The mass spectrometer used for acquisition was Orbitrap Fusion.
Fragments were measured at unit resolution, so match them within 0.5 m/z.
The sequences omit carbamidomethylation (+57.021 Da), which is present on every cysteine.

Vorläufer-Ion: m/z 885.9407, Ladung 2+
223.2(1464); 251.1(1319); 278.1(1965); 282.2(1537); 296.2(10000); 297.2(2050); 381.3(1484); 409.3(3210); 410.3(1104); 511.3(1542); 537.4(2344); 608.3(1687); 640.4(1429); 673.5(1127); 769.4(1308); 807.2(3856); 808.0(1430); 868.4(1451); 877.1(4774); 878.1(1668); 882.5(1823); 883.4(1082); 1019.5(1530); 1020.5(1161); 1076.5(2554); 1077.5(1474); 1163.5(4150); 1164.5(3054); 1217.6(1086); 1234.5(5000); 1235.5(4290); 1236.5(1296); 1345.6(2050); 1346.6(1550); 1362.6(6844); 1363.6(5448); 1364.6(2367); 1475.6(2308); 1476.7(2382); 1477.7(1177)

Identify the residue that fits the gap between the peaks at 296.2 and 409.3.
The two peaks differ by 113.1; this matches leucine or isoleucine (L/I), residue mass 113.1.

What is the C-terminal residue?
Arginine [R].

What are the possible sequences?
{"SAHIQASGHLEEQTPR(+10)": "99%"}

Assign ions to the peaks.
278.1 is b3-H2O+ | 282.2 is y2+ | 296.2 is b3+ | 381.3 is a4+ | 409.3 is b4+ | 410.3 is b4+ 13C | 511.3 is y4+ | 537.4 is b5+ | 608.3 is b6+ | 640.4 is y5+ | 769.4 is y6+ | 807.2 is y14++ | 877.1 is precursor-H2O++ | 882.5 is y7+ | 883.4 is y7+ 13C | 1019.5 is y8+ | 1020.5 is y8+ 13C | 1076.5 is y9+ | 1077.5 is y9+ 13C | 1163.5 is y10+ | 1164.5 is y10+ 13C | 1217.6 is y11-NH3+ | 1234.5 is y11+ | 1235.5 is y11+ 13C | 1345.6 is y12-NH3+ | 1346.6 is y12-NH3+ 13C | 1362.6 is y12+ | 1363.6 is y12+ 13C | 1475.6 is y13+ | 1476.7 is y13+ 13C

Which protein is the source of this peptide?
Centromere protein T (CENPT, Q96BT3), residues 72 to 87.